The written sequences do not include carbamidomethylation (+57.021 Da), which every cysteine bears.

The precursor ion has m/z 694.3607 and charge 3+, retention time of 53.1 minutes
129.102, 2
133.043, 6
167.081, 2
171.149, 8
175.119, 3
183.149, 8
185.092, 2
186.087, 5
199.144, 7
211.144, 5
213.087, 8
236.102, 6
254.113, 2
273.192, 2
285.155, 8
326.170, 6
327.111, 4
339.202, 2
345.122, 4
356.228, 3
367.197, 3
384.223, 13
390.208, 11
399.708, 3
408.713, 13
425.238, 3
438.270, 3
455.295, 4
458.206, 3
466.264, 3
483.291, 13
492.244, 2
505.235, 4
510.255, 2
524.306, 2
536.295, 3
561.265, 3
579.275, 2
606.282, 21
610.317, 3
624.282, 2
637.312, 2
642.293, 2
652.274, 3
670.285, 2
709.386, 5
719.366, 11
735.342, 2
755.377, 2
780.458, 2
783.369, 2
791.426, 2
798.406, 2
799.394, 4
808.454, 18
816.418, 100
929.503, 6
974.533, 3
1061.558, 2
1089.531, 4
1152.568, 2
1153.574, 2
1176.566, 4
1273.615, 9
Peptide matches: {"VVGQVPDLPSCLPLTDNTR": "confident, 99%"}
Modified residues: only the fixed ones
Chemical formula: C89H149N25O30S
Calculated monoisotopic mass: 2080.0623 Da
Cleavages seen: 13 of 18
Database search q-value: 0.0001
Protein match: Protein unc-45 homolog B (UNC45B, Q8IWX7)
Annotated peaks:
129.102, 2 "?"
133.043, 6 "imm C(cam)"
167.081, 2 "int. PS-18"
171.149, 8 "a2"
175.119, 3 "y1"
183.149, 8 "int. LP-28"
185.092, 2 "int. PS"
186.087, 5 "int. GQ"
199.144, 7 "b2"
211.144, 5 "int. LP"
213.087, 8 "int. PD"
236.102, 6 "?"
254.113, 2 "?"
273.192, 2 "?"
285.155, 8 "int. VGQ"
326.170, 6 "int. PDL"
327.111, 4 "int. PSC-18"
339.202, 2 "?"
345.122, 4 "int. PSC"
356.228, 3 "a4"
367.197, 3 "b4-17"
384.223, 13 "b4"
390.208, 11 "y3"
399.708, 3 "y7-18^2+"
408.713, 13 "y7^2+"
425.238, 3 "int. VPDL"
438.270, 3 "?"
455.295, 4 "a5"
458.206, 3 "int. LPSC"
466.264, 3 "b5-17"
483.291, 13 "b5"
492.244, 2 "?"
505.235, 4 "y4"
510.255, 2 "int. PDLPS"
524.306, 2 "?"
536.295, 3 "?"
561.265, 3 "?"
579.275, 2 "?"
606.282, 21 "y5"
610.317, 3 "?"
624.282, 2 "?"
637.312, 2 "y11^2+"
642.293, 2 "?"
652.274, 3 "?"
670.285, 2 "int. PDLPSC"
709.386, 5 "?"
719.366, 11 "y6"
735.342, 2 "?"
755.377, 2 "?"
780.458, 2 "a8"
783.369, 2 "?"
791.426, 2 "b8-17"
798.406, 2 "y7-18"
799.394, 4 "y7-17"
808.454, 18 "b8"
816.418, 100 "y7"
929.503, 6 "y8"
974.533, 3 "b10-18"
1061.558, 2 "?"
1089.531, 4 "y9"
1152.568, 2 "b11"
1153.574, 2 "b11 iso1"
1176.566, 4 "y10"
1273.615, 9 "y11"

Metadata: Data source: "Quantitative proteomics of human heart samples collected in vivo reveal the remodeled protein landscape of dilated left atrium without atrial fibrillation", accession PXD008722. The sample was prepared from Homo sapiens. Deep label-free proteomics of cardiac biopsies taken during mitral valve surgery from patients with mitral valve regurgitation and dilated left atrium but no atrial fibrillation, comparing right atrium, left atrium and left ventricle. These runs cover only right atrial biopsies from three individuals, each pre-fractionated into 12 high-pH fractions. Recorded for this sample: material: right atrium biopsy; clinical group: mitral valve regurgitation; fraction: 2. Peptides were generated by digestion with trypsin. Mass spectrometer: Q Exactive. Fragmentation method: HCD.